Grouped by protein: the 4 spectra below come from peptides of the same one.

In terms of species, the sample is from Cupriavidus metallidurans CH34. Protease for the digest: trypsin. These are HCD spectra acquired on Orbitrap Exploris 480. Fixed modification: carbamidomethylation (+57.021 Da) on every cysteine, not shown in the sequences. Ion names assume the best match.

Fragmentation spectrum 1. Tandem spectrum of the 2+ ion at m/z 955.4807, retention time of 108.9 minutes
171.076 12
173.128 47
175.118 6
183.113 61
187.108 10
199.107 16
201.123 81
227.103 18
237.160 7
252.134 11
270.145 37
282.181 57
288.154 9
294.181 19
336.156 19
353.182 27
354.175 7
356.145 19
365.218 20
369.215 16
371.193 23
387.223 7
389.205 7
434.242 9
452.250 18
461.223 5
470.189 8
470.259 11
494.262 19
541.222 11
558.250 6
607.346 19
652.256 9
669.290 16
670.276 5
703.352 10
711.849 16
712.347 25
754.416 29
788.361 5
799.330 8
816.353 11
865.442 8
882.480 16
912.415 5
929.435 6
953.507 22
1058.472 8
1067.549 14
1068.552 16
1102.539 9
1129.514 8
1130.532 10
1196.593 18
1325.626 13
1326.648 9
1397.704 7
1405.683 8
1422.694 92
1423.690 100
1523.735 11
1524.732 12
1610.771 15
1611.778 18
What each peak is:
173.128  a2
183.113  b2-H2O
187.108  VS internal
199.107  TP internal
201.123  b2
227.103  PE internal
270.145  TVS-H2O internal
282.181  b3-H2O
288.154  TVS internal
294.181  y2
356.145  PEE internal
365.218  y3
369.215  b4-H2O
387.223  b4
389.205  TVST internal
470.189  PEEN internal
470.259  b5-H2O
494.262  y4
541.222  PEENA internal
607.346  y5
711.849  y12²⁺
712.347  y12²⁺ M+1
754.416  y6
865.442  y7-NH3
882.480  y7
953.507  y8
1067.549  y9
1068.552  y9 M+1
1196.593  y10
1325.626  y11
1422.694  y12
1423.690  y12 M+1
1523.735  y13
1524.732  y13 M+1
1610.771  y14
1611.778  y14 M+1
Leading candidate: VTVSTPEENAQFLEAFK (confidence 99%)

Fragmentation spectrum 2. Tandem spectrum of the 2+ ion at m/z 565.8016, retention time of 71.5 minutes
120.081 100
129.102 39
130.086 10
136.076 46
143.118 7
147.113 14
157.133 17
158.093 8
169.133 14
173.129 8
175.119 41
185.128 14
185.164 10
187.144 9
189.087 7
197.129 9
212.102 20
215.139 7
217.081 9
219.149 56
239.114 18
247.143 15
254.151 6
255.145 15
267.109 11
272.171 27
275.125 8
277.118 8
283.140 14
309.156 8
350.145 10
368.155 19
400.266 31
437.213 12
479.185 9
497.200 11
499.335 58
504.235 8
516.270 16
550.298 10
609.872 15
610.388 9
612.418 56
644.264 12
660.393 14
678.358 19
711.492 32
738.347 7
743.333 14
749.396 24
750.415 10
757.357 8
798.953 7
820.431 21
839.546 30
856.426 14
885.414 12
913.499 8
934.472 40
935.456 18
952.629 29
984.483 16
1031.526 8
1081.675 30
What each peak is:
120.081  imm. F
158.093  y1-NH3
169.133  a2
175.119  y1
197.129  b2
283.140  PNA internal
437.213  y3
516.270  y9²⁺
550.298  y4
678.358  y5
749.396  y6
820.431  y7
934.472  y8
1031.526  y9
Leading candidate: VPNAAQIFDR (confidence 99%)

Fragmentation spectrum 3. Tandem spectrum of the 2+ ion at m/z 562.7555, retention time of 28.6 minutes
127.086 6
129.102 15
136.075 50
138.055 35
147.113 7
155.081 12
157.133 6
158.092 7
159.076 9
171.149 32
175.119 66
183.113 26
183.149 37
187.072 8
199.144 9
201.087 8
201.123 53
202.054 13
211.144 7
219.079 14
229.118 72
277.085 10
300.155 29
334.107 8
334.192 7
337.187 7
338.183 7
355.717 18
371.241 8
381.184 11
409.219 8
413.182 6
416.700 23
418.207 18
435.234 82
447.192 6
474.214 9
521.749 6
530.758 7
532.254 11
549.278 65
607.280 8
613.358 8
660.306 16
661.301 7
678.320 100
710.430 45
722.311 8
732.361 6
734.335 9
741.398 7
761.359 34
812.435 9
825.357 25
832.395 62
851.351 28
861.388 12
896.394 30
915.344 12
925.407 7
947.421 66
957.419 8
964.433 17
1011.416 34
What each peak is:
136.075  imm. Y
158.092  y1-NH3
159.076  DA-CO internal
175.119  y1
187.072  DA internal
201.123  a2
219.079  AM(ox) internal
229.118  b2
277.085  M(ox)E internal
300.155  b3
334.107  DAM(ox) internal
338.183  y2
381.184  y6-CH4SO²⁺
413.182  y6²⁺
418.207  y3-NH3
435.234  y3
447.192  b4
530.758  p-CH4SO²⁺
532.254  y4-NH3
549.278  y4
660.306  y5-H2O
661.301  y5-NH3
678.320  y5
761.359  y6-CH4SO
825.357  y6
832.395  y7-CH4SO
896.394  y7
947.421  y8-CH4SO
1011.416  y8
Leading candidate: LDAM(ox)ENPYR (confidence 99%)

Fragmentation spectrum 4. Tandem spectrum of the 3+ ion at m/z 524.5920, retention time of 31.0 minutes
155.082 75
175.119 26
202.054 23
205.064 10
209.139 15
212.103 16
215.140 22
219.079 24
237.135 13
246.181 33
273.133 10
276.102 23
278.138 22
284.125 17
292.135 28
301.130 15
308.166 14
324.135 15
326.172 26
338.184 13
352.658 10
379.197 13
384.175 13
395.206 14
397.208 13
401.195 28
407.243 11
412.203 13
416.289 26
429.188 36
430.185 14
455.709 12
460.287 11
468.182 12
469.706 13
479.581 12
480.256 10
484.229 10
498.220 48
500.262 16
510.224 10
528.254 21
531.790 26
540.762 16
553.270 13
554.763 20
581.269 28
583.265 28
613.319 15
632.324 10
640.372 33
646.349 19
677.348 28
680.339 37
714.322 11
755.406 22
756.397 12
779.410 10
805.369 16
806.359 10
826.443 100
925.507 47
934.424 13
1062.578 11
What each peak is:
155.082  b2-CH4SO
212.103  b3-CH4SO
219.079  b2
246.181  y2
276.102  b3
324.135  b6²⁺
395.206  SHGL internal
407.243  HGLV internal
416.289  y4
429.188  GAYH internal
510.224  b10²⁺
531.790  y10²⁺
583.265  b6-CH4SO
613.319  y11²⁺
640.372  y6
677.348  y13²⁺
755.406  y7
826.443  y8
925.507  y9
1062.578  y10
Leading candidate: AM(ox)GAYHVADSHGLVK (confidence 99%)

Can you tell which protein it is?
Histidinol-phosphate aminotransferase (hisC, Q1LIA7).

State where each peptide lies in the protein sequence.
AMGAYHVADSHGLVK (19-33), LDAMENPYR (34-42), VPNAAQIFDR (312-321), VTVSTPEENAQFLEAFK (345-361).

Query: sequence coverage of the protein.
In residues: 51 of 366, or 14%.